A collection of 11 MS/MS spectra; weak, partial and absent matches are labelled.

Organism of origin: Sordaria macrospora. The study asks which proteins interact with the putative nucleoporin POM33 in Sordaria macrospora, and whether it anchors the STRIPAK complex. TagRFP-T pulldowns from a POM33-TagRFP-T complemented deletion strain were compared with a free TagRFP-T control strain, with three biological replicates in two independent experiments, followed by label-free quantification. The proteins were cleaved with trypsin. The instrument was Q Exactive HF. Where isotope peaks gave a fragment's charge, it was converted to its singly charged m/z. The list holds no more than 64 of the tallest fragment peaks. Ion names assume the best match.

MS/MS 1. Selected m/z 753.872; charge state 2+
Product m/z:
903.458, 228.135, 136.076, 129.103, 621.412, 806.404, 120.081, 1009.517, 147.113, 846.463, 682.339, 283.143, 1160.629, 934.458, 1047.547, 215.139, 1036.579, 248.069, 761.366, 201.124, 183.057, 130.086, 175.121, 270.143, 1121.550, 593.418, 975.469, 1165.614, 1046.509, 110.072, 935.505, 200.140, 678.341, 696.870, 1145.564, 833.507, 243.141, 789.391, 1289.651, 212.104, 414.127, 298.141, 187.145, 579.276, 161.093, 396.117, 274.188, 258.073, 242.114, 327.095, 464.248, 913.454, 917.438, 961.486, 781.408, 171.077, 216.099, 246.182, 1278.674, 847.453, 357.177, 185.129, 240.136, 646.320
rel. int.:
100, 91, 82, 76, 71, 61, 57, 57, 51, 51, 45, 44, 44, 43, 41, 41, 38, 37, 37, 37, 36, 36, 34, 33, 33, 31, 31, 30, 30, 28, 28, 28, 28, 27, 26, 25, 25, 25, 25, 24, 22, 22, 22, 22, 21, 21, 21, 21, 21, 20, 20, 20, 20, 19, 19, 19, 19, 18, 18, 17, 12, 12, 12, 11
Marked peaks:
175.12 → y1 +R
274.19 → y2 +V
646.32 → y6
975.47 → y9 +TLD
1046.51 → y10 +A
1145.56 → y11 +V
248.07 → b2 +SC[+57.0215]
913.45 → b9-H2O
Candidate: SC[+57.0215]IVATLDADADVR as its M+1 isotope, 0.80

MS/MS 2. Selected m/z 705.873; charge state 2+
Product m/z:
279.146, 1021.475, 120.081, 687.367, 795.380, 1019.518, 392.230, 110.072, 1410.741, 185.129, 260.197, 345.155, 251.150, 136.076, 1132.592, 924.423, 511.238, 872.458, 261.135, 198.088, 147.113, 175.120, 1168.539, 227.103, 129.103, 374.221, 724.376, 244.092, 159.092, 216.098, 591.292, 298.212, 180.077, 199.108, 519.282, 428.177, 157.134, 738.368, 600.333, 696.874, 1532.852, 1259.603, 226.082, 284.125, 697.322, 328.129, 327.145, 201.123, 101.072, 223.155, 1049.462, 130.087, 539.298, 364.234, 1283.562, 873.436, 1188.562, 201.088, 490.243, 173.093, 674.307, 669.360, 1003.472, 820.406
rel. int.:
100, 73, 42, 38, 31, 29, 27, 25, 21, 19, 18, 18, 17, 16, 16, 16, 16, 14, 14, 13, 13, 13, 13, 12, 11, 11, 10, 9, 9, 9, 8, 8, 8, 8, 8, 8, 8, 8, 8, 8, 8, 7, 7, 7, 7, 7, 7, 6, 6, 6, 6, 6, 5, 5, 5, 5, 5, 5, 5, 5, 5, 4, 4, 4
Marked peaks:
147.11 → y1 +K
260.20 → y2 +L
519.28 → y5 +SGD
687.37 → y7 +PA
1019.52 → y10 +FGQ
1132.59 → y11 +I
279.15 → b2 +[+27.9949]-IH
392.23 → b3 +I
539.30 → b4 +F
724.38 → b6 +GQ
129.10 → y1-H2O
130.09 → y1-NH3
669.36 → y7-H2O
261.14 → b2-H2O
374.22 → b3-H2O
251.15 → a2
364.23 → a3
696.87 → prec-H2O²⁺
1410.74 → prec
198.09 → ASG-H2O internal
216.10 → ASG internal
428.18 → PASGD internal
101.07 → Q immonium
110.07 → H immonium
120.08 → F immonium
Candidate: [+27.9949]-IHIFGQPASGDLK, 0.75

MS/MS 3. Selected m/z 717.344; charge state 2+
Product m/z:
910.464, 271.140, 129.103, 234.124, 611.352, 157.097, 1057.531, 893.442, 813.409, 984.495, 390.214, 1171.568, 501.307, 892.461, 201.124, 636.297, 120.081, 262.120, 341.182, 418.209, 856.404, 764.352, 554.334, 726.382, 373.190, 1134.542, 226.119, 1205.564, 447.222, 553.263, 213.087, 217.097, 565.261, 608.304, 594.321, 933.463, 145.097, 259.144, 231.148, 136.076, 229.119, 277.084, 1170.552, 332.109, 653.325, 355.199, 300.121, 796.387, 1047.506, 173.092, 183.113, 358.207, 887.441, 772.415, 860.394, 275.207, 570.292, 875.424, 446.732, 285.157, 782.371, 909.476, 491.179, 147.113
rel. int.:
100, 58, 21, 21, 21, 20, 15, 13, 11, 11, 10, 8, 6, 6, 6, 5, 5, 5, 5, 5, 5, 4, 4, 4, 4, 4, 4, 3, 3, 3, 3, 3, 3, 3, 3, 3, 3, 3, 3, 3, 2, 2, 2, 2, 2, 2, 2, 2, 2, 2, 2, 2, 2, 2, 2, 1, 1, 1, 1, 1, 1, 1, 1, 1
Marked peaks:
933.46 → y8
1047.51 → y9 +N
1134.54 → y10 +S
1205.56 → y11 +A
229.12 → b2 +EV
201.12 → a2
Candidate: EVASNS[+27.9949]ELVQSSR, 0.15; EVASNSELVQS[+27.9949]SR, 0.10; EVASNSELVQSS[+27.9949]R, 0.10
The peaks do not settle the modification site.

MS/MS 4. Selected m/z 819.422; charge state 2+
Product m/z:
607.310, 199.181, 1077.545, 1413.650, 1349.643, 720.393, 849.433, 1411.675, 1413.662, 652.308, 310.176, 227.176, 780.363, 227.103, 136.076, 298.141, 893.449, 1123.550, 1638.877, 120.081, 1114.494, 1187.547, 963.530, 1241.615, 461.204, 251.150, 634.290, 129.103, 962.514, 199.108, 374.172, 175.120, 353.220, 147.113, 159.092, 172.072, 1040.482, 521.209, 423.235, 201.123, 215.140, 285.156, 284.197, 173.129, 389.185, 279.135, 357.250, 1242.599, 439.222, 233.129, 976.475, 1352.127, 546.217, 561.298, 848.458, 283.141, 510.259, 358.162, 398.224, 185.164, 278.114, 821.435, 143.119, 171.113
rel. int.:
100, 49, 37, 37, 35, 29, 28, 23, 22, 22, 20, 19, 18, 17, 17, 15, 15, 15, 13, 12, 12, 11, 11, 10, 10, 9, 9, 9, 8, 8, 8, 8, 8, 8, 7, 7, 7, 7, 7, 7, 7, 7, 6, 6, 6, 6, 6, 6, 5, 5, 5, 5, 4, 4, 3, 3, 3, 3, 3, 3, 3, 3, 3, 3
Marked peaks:
147.11 → y1 +K
310.18 → y2 +Y
439.22 → y3 +E
510.26 → y4 +A
607.31 → y5 +P
720.39 → y6 +L
849.43 → y7 +E
962.51 → y8 +L
1077.55 → y9 +D
1411.68 → y12 +GNY
227.18 → b2 +LL
284.20 → b3 +G
561.30 → b5 +NY
129.10 → y1-H2O
199.18 → a2
143.12 → LG-CO internal
171.11 → LG internal
172.07 → GN internal
278.11 → NY internal
285.16 → LGN internal
298.14 → PAE internal
358.16 → DLE internal
461.20 → PAEY internal
136.08 → Y immonium
Candidate: LLGNYDLELPAEYK, 0.99

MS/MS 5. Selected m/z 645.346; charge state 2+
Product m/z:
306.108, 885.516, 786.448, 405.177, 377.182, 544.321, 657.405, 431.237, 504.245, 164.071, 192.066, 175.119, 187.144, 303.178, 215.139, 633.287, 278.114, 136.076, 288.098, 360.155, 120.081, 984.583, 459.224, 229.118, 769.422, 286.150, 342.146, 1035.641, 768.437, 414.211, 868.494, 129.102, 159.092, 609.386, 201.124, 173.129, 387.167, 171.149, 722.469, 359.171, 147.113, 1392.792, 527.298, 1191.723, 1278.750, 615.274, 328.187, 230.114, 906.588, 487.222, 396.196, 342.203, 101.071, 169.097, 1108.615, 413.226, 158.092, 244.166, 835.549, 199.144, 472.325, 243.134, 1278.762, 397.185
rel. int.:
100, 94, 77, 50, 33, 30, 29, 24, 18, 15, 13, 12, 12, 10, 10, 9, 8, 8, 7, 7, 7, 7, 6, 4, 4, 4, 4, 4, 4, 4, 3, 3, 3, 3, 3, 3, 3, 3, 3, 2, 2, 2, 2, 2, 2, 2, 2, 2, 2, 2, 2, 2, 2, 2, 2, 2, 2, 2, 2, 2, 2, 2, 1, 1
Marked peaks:
175.12 → y1 +R
303.18 → y2 +Q
431.24 → y3 +Q
544.32 → y4 +L
657.41 → y5 +I
786.45 → y6 +E
885.52 → y7 +V
984.58 → y8 +V
192.07 → b1 +[+27.9949]-Y
306.11 → b2 +N
405.18 → b3 +V
504.25 → b4 +V
633.29 → b5 +E
158.09 → y1-NH3
286.15 → y2-NH3
413.23 → y3-H2O
414.21 → y3-NH3
527.30 → y4-NH3
768.44 → y6-H2O
769.42 → y6-NH3
868.49 → y7-NH3
288.10 → b2-H2O
387.17 → b3-H2O
487.22 → b4-NH3
615.27 → b5-H2O
164.07 → a1
278.11 → a2
377.18 → a3
171.15 → VV-CO internal
199.14 → VV internal
201.12 → VE-CO internal
215.14 → EI-CO internal
229.12 → VE internal
243.13 → EI internal
328.19 → VVE internal
342.20 → VEI internal
101.07 → Q immonium
136.08 → Y immonium
Candidate: [+27.9949]-YNVVEILQQR, 0.85

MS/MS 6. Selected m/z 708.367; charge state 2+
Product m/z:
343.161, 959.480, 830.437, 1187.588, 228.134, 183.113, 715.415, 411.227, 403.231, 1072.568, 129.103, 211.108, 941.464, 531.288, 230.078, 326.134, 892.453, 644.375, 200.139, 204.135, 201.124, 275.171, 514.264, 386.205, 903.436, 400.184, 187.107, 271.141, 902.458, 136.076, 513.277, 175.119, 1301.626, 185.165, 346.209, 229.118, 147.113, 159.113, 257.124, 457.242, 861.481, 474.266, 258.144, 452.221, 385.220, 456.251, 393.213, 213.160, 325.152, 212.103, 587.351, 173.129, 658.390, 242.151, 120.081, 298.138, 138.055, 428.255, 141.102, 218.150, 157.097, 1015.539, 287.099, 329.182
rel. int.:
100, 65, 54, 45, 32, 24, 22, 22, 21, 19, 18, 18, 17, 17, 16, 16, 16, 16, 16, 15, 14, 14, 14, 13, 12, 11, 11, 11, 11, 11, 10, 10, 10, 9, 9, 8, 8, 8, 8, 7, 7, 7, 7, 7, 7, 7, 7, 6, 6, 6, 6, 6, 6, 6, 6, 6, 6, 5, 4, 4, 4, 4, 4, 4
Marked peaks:
175.12 → y1 +R
531.29 → y4 +IDQ
959.48 → y7 +HQY
1072.57 → y8 +L
229.12 → b2 +VE
343.16 → b3 +N
456.25 → b4 +L
513.28 → y4-H2O
514.26 → y4-NH3
941.46 → y7-H2O
211.11 → b2-H2O
325.15 → b3-H2O
326.13 → b3-NH3
201.12 → a2
136.08 → Y immonium
Candidate: VENLHQYIDQR as its M+1 isotope, 0.45

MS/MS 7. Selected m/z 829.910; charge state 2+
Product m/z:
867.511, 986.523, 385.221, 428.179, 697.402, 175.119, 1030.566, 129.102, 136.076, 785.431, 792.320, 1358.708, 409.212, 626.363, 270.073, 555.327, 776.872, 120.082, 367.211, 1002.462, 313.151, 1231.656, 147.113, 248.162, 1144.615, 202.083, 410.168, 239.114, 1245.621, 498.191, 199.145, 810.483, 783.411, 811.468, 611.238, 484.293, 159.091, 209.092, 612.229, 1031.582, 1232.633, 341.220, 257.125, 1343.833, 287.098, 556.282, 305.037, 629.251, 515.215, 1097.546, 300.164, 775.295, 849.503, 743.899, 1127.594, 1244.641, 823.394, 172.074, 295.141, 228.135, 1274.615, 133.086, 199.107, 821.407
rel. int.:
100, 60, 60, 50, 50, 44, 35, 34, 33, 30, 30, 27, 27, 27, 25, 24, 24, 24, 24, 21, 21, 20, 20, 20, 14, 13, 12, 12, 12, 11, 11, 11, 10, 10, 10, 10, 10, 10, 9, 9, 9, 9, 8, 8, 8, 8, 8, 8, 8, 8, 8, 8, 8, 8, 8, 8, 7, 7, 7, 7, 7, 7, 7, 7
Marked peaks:
147.11 → y1 +K
248.16 → y2 +T
385.22 → y3 +H
484.29 → y4 +V
555.33 → y5 +A
626.36 → y6 +A
697.40 → y7 +A
810.48 → y8 +L
867.51 → y9 +G
1030.57 → y10 +Y
1144.62 → y11 +N
1231.66 → y12 +S
199.11 → b2 +[+27.9949]-LG
313.15 → b3 +N
428.18 → b4 +D
515.22 → b5 +S
629.25 → b6 +N
792.32 → b7 +Y
1274.62 → b13
129.10 → y1-H2O
367.21 → y3-H2O
849.50 → y9-H2O
1127.59 → y11-NH3
295.14 → b3-H2O
410.17 → b4-H2O
498.19 → b5-NH3
611.24 → b6-H2O
612.23 → b6-NH3
775.30 → b7-NH3
821.41 → prec-NH3²⁺
172.07 → GN internal
202.08 → SN internal
239.11 → HT internal
287.10 → GND internal
136.08 → Y immonium
Candidate: [+27.9949]-LGNDSNYGLAAAVHTK, 0.80

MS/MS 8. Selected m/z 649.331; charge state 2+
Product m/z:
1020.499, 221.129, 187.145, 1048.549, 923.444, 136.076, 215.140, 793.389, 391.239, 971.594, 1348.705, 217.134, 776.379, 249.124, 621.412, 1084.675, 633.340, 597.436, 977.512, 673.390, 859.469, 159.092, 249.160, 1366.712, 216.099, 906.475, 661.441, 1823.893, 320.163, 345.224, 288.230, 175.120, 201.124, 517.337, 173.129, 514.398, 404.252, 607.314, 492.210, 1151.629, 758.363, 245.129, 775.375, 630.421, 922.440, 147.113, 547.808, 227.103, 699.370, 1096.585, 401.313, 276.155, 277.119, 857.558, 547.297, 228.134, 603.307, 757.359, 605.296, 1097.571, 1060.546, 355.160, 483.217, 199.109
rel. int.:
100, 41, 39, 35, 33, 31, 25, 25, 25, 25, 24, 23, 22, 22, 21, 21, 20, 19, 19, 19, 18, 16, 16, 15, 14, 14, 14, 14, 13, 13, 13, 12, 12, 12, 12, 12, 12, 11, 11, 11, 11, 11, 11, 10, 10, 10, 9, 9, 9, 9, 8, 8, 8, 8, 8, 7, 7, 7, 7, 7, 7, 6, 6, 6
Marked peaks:
147.11 → y1 +K
391.24 → y3 +PF
607.31 → y5 +SE
793.39 → y6 +W
906.48 → y7 +L
977.51 → y8 +A
1048.55 → y9 +A
249.12 → b2 +TF
320.16 → b3 +A
775.38 → y6-H2O
221.13 → a2
159.09 → W immonium
776.38 → y6-H2O+i
Candidate: TFAALWSEPFK as its M+1 isotope, 0.90

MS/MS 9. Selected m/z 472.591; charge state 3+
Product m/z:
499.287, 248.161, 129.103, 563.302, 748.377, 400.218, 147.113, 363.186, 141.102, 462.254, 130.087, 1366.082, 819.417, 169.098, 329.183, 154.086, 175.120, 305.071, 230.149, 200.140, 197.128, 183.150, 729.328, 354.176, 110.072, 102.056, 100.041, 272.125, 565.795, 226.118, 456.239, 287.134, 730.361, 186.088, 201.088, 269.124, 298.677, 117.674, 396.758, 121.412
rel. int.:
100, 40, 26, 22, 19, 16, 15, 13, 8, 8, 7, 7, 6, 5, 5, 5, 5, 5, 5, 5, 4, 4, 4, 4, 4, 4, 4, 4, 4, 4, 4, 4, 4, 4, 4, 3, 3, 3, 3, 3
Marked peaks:
147.11 → y1 +K
248.16 → y2 +T
363.19 → y3 +D
462.25 → y4 +V
563.30 → y5 +T
748.38 → y7 +GQ
819.42 → y8 +A
200.14 → b2 +KA
329.18 → b3 +E
400.22 → b4 +A
499.29 → b5 +V
298.68 → b6²⁺ +P
129.10 → y1-H2O
130.09 → y1-NH3
230.15 → y2-H2O
730.36 → y7-H2O
141.10 → PA-CO internal
169.10 → PA internal
186.09 → GQ internal
197.13 → VP internal
201.09 → AE internal
226.12 → PAG internal
269.12 → GQT-H2O internal
272.13 → AEA internal
287.13 → GQT internal
354.18 → PAGQ internal
102.06 → E immonium
Candidate: KAEAVPAGQTVDTK as its M+1 isotope, 0.99

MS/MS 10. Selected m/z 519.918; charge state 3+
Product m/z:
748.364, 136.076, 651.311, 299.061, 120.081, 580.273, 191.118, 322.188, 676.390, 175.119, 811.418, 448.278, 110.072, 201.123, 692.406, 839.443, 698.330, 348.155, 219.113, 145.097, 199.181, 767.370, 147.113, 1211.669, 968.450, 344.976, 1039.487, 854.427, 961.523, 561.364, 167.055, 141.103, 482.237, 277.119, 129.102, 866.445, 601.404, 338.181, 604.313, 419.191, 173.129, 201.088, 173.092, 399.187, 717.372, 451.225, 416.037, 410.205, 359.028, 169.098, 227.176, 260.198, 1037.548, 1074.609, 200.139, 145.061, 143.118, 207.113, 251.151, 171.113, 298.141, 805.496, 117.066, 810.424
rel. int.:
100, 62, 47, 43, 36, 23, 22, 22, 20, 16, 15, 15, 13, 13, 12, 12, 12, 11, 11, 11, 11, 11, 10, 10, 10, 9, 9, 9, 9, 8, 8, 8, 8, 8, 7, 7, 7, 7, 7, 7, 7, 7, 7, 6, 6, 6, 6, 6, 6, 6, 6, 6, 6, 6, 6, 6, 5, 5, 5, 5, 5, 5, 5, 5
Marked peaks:
175.12 → y1 +R
322.19 → y2 +F
580.27 → y4 +EE
651.31 → y5 +A
748.36 → y6 +P
968.45 → y8 +GY
1039.49 → y9 +A
219.11 → b2 +AF
348.16 → b3 +E
419.19 → b4 +A
191.12 → a2
141.10 → PA-CO internal
143.12 → AV-CO internal
169.10 → PA internal
171.11 → AV internal
173.09 → EA-CO internal
201.09 → EA internal
277.12 → FE internal
298.14 → PAE internal
120.08 → F immonium
136.08 → Y immonium
Candidate: AFEAVAGYPAEEFR as its M+1 isotope, 0.99

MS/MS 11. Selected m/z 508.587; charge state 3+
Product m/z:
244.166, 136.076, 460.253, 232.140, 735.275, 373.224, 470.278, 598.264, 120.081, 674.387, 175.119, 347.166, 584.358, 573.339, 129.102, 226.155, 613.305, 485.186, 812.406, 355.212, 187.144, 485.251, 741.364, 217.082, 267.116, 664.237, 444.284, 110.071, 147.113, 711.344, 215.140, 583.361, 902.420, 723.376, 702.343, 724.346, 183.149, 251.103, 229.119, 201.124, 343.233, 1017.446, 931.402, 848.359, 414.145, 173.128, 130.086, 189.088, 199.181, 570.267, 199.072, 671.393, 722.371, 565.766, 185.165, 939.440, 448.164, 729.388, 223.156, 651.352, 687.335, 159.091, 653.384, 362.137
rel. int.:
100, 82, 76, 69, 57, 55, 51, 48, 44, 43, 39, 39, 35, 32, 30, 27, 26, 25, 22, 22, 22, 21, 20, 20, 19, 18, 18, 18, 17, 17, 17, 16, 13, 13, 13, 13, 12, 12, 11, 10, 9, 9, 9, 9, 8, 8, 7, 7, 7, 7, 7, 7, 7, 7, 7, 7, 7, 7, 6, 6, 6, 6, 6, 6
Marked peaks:
175.12 → y1 +R
485.25 → y3 +YF
613.31 → y4 +Q
741.36 → y5 +Q
812.41 → y6 +A
414.15 → b3 +M[+15.9949]HE
485.19 → b4 +A
598.26 → b5 +L
711.34 → b6 +I
724.35 → y5-NH3
570.27 → a5
110.07 → H immonium
120.08 → F immonium
136.08 → Y immonium
Candidate: M[+15.9949]HEALIAQQYFR as its M+1 isotope, 0.98